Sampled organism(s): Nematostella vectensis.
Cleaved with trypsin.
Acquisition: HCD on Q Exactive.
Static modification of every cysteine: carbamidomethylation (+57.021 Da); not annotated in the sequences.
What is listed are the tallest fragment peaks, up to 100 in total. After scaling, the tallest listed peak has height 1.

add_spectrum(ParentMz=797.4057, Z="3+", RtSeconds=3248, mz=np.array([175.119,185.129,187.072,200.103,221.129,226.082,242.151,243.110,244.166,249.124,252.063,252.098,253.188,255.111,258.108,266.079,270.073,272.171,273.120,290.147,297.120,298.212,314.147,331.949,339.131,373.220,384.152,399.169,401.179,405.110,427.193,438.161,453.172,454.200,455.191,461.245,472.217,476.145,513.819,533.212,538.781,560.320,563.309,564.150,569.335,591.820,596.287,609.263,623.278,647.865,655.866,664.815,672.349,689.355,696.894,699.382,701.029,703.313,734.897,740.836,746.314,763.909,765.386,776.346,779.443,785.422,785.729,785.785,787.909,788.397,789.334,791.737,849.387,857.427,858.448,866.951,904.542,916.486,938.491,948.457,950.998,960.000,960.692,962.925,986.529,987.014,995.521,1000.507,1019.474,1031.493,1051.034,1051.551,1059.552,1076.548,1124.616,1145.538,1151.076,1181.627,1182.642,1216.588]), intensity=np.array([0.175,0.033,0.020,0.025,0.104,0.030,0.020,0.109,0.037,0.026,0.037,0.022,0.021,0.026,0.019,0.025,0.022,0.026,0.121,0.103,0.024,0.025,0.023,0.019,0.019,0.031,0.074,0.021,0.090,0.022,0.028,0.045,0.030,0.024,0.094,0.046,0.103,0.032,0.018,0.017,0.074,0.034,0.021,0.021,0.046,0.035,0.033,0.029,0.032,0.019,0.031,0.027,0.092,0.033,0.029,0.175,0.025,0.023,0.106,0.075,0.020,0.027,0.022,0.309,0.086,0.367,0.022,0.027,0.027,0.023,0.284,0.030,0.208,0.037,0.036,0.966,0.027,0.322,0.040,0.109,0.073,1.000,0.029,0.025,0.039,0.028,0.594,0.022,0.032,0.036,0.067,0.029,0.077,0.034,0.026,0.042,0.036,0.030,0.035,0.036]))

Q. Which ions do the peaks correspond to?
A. 175.12 (y1 +R), 569.34 (y5), 655.87 (y12²⁺), 699.38 (y13²⁺ +S), 734.90 (y14²⁺ +A), 785.42 (y15²⁺ +T), 866.95 (y16²⁺ +Y), 916.49 (y17²⁺ +V), 960.00 (y18²⁺ +S), 995.52 (y19²⁺ +A), 1059.55 (y20²⁺ +Q), 273.12 (b3 +TGN), 401.18 (b4 +Q), 472.22 (b5 +A), 904.54 (y8-NH3), 858.45 (y16-NH3²⁺), 951.00 (y18-H2O²⁺), 987.01 (y19-NH3²⁺), 1051.03 (y20-NH3²⁺), 255.11 (b3-H2O), 384.15 (b4-NH3), 454.20 (b5-H2O), 455.19 (b5-NH3), 791.74 (prec-NH3³⁺), 200.10 (internal QA), 243.11 (internal NQ), 314.15 (internal NQA)

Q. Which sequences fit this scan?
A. {"TGNQASVYTASSQSSPVRPTPVR": "99%"}